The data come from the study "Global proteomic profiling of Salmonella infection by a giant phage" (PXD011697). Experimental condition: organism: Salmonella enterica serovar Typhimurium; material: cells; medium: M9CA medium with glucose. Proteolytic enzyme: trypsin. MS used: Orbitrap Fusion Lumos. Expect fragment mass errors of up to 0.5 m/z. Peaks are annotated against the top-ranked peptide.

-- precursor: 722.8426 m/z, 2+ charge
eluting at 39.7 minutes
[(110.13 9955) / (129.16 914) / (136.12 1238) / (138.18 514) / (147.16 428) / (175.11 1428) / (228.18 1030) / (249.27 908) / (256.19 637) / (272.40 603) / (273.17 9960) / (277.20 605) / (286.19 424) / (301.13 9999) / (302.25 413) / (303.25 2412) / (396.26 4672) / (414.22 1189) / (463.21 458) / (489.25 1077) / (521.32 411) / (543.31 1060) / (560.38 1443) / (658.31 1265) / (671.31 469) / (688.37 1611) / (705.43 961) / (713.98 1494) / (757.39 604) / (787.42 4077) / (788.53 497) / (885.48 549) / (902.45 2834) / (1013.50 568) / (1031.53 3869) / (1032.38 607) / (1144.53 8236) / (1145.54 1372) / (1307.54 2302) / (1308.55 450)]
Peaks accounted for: imm(Y) = 136.12 | y1 = 175.11 | a2 = 273.17 | y2-NH3 = 286.19 | b2 = 301.13 | y2 = 303.25 | b3-H2O = 396.26 | b3 = 414.22 | y4 = 489.25 | b4 = 543.31 | y5 = 560.38 | b5 = 658.31 | y6-NH3 = 671.31 | y6 = 688.37 | parent-H2O 2+ = 713.98 | b6 = 757.39 | y7 = 787.42 | y7 M+1 = 788.53 | b7 = 885.48 | y8 = 902.45 | y9 = 1031.53 | y9 M+1 = 1032.38 | y10 = 1144.53 | y10 M+1 = 1145.54 | y11 = 1307.54 | y11 M+1 = 1308.55
Possible sequences:
- HYLEDVQAGEQR, high, 99%
PTMs: none; Formula: C61H93N19O22; Monoisotopic mass: 1443.6743 Da; Explained intensity: 78%; Backbone bonds with an ion: 10 of 11; Precursor neutral mass: 1443.671 Da